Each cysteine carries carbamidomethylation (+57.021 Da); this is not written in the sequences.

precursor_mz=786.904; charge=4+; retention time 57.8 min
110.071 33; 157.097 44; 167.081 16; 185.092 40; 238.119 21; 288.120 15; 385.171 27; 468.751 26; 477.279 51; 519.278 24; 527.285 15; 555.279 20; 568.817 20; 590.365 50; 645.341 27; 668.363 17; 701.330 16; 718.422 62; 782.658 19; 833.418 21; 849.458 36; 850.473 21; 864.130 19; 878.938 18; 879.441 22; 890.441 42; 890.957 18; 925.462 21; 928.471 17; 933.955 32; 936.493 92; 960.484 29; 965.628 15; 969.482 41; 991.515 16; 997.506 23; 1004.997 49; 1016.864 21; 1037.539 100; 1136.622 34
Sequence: PSAEGLLLEELHVFEDSAAVTSMQISSKR
Probability: 0.99
Not ruled out: nothing close
Modified residues: none
Theoretical neutral mass: 3143.5809 Da
Explained intensity: 85%
From protein: Semaphorin-3B (SEMA3B, Q13214)
Precursor neutral mass: 3143.587 Da
Annotation: imm H 110.071, a2 157.097, b2-H2O 167.081, b2 185.092, b3-H2O 238.119, internal-SAE 288.120, b4 385.171, y8^2 468.751, y4 477.279, y9^2 519.278, a6 527.285, b6 555.279, y10^2 568.817, y5 590.365, b12^2 645.341, b7 668.363, y6 718.422, precursor-NH3^4 782.658, y7 849.458, y16^2 878.938, y16^2+i 879.441, b16^2 890.441, y17^2 928.471, b17^2 933.955, y8 936.493, b18-H2O^2 960.484, b18^2 969.482, b19^2 1004.997, y9 1037.539, y10 1136.622

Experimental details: Sample source (organism): Homo sapiens. Peptides were produced with trypsin as the protease. Fragmentation was carried out by HCD.